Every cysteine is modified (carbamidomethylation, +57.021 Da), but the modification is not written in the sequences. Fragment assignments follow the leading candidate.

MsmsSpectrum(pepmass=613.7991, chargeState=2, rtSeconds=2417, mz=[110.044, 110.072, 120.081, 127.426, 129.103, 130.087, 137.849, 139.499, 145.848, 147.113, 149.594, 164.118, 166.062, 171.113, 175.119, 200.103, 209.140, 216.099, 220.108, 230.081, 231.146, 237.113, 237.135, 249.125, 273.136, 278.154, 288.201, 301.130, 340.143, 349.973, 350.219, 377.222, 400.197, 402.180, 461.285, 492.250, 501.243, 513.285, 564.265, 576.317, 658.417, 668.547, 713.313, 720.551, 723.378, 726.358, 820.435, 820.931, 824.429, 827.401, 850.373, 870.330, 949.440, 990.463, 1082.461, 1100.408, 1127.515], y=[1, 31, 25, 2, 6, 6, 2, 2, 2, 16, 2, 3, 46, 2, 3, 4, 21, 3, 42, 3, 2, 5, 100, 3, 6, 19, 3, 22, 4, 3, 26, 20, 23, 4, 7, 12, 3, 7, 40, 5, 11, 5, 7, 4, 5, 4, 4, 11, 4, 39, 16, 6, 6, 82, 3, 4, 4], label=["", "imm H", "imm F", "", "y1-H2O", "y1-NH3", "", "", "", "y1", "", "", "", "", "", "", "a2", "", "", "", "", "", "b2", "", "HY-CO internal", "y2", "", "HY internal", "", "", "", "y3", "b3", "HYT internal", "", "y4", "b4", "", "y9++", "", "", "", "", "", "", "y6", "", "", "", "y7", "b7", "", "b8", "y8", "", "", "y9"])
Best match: VHYTSFDVMK
P(correct): 99%
Mods: none
Calculated mass: 1225.5801 Da
Intensity explained: 67%
Cleavages seen: 8 of 9
Protein: Sulfotransferase 1C4 (SULT1C4, O75897)
Neutral mass: 1225.584 Da

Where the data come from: The specimen is from Homo sapiens. Fragmentation by HCD.